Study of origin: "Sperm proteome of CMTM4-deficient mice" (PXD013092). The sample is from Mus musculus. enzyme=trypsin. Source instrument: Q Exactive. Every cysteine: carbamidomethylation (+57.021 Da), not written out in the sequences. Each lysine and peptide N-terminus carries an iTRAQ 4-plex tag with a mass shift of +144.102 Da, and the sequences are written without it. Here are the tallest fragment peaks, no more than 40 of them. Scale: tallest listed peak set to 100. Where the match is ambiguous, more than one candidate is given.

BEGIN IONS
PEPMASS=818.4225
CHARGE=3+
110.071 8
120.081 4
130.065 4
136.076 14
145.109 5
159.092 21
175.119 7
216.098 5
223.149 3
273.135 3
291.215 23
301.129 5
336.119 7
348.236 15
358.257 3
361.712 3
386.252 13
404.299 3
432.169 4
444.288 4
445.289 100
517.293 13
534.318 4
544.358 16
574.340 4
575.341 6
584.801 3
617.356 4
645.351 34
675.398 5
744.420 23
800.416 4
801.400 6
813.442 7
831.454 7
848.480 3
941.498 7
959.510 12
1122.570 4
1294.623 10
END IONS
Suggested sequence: LGAMQVSQYGDLANWMVPGK
Confidence: 0.99
Close rivals: nothing close
PTMs: only the fixed ones; Elemental formula: C104[13C]6H173N27[15N]2O30S2; Calculated mass: 2452.2487 Da; Bonds covered: 13 of 19; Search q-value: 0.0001; Residues the ladder does not order: L1-A3, G10-D11, L12-W15
Fragment ions:
m/z 445.289: y3
m/z 645.351: b5
m/z 291.215: y1
m/z 744.420: b6
m/z 159.092: immonium W
m/z 544.358: y4
m/z 348.236: y2
m/z 136.076: immonium Y
m/z 386.252: b3
m/z 517.293: b4
m/z 959.510: b8
m/z 1294.623: b11
m/z 831.454: b7
m/z 941.498: b8-H2O
m/z 813.442: b7-H2O
m/z 336.119: int. YGD
m/z 145.109: cleaved tag
m/z 675.398: y5
m/z 216.098: int. SQ
m/z 301.129: int. NW
m/z 432.169: int. NWM
m/z 1122.570: b9
m/z 617.356: a5
m/z 273.135: int. NW-CO
m/z 358.257: a3
m/z 223.149: y3²⁺